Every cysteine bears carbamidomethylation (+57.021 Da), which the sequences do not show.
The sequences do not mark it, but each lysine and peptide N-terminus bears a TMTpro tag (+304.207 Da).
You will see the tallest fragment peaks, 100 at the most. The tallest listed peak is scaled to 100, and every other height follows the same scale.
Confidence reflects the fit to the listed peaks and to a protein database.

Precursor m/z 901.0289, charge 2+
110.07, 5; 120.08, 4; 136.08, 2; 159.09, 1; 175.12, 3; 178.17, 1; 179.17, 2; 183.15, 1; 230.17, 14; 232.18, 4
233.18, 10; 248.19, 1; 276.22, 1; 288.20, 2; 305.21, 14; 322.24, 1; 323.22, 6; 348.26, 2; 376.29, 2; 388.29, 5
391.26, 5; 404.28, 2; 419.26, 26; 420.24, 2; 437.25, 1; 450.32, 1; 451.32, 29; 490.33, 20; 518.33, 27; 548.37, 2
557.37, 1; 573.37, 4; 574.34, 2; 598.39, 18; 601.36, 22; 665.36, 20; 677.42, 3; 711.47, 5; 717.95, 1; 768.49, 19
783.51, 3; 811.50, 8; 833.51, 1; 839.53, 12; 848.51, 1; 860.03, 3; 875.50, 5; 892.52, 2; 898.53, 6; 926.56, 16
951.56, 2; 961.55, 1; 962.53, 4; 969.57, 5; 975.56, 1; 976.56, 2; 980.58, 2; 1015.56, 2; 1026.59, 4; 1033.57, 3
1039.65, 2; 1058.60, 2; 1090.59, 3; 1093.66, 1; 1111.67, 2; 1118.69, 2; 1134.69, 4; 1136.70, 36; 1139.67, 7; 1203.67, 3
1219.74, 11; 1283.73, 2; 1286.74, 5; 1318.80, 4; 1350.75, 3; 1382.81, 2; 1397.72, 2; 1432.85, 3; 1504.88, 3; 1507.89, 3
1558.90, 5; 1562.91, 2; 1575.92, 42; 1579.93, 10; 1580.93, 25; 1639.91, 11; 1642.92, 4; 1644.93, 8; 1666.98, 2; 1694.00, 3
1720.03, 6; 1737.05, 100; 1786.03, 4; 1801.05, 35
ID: NVM(ox)PLSAGLFK - near certain, 99%
Molecular formula: C70[13C]14H139N15[15N]4O21S | Calculated mass: 1800.0465 Da | Error: -1.8 ppm | Share of listed intensity explained: 53% | Bonds covered: 10 of 10 | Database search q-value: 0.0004 | Protein's organism: Python bivittatus | Precursor neutral mass: 1800.043 Da
Peak assignments: {"y8": 1136.70, "precursor": 1801.05, "y1": 451.32, "b2": 518.33, "b1": 419.26, "b3-CH4SO": 601.36, "a2": 490.33, "b3": 665.36, "y4": 768.49, "y2": 598.39, "y6": 926.56, "intact tag": 305.21, "y5": 839.53, "y9-CH4SO": 1219.74, "b5-CH4SO": 811.50, "b9-CH4SO": 1139.67, "b6-CH4SO": 898.53, "y3": 711.47, "b10-CH4SO": 1286.74, "b5": 875.50, "a1": 391.26, "b7-CH4SO": 969.57, "b8-CH4SO": 1026.59, "imm. F": 120.08, "y10-CH4SO": 1318.80, "b6": 962.53, "b7": 1033.57, "b9": 1203.67, "b8": 1090.59, "b10": 1350.75, "y9": 1283.73, "b7-H2O": 1015.56, "y8-H2O": 1118.69, "precursor-NH3²⁺": 892.52, "y7": 1039.65, "y10": 1382.81}

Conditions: The sample originates from Python bivittatus. Conditions of this sample: material: heart ventricle tissue; mixed: pooled feeding timepoints (TMT multiplex). Enzymatic digestion was performed using trypsin. These spectra were measured on Q Exactive HF-X. The software merged each recognised isotope cluster into one peak at charge 1.